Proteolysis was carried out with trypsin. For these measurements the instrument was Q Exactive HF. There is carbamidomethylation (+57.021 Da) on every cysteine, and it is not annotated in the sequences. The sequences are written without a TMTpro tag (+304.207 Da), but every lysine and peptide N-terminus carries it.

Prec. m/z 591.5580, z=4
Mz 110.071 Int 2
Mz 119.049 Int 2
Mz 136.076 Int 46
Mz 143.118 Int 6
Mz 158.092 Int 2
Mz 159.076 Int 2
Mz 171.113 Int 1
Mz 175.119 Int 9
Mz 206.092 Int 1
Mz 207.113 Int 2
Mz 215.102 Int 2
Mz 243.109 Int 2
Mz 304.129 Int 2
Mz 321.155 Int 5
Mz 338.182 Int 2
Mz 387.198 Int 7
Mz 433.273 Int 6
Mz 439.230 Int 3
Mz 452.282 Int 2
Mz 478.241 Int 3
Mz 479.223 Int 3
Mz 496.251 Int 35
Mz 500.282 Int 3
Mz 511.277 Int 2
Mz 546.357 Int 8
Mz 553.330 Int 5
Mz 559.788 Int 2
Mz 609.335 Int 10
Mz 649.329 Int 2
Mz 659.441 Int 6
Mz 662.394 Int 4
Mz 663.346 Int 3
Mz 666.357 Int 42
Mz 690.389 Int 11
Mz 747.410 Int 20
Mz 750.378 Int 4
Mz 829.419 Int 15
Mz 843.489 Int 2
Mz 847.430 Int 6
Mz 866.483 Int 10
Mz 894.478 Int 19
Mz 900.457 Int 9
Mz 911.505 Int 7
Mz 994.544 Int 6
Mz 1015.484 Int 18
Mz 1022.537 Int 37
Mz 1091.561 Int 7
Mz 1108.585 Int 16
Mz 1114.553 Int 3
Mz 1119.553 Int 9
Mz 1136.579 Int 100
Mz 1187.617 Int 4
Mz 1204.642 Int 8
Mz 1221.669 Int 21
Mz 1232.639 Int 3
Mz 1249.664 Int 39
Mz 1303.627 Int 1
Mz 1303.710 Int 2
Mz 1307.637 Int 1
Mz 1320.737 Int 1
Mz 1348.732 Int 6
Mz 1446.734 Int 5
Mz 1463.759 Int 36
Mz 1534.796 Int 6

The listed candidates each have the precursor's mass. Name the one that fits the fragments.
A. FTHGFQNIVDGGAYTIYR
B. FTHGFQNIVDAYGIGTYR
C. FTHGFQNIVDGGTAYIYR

FTHGFQNIVDAYGIGTYR, listed as B. Matched b and y fragment ions: 15 for A, 21 for B and 15 for C.

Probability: 0.99
Peak annotations: 1136.579 is b7, 136.076 is imm Y, 666.357 is y6, 1249.664 is b8, 1022.537 is b6, 1463.759 is b10, 496.251 is y4, 1221.669 is a8, 747.410 is b4, 894.478 is b5, 1015.484 is y9, 1108.585 is a7, 829.419 is y7, 690.389 is b3, 609.335 is y5, 866.483 is a5, 175.119 is y1, 1119.553 is b7-NH3, 900.457 is y8, 994.544 is a6, 1348.732 is b9, 143.118 is GI-CO internal, 1534.796 is b11, 1446.734 is b10-NH3, 553.330 is b2, 321.155 is y2-NH3, 662.394 is a3, 1114.553 is y10, 439.230 is y3, 478.241 is y4-H2O, 479.223 is y4-NH3, 1232.639 is b8-NH3, 452.282 is b1, 110.071 is imm H, 338.182 is y2, 158.092 is y1-NH3, 243.109 is QN internal, 159.076 is GT internal, 649.329 is y6-NH3, 215.102 is VD internal, 559.788 is b7-H2O²⁺, 1320.737 is a9, 171.113 is GI internal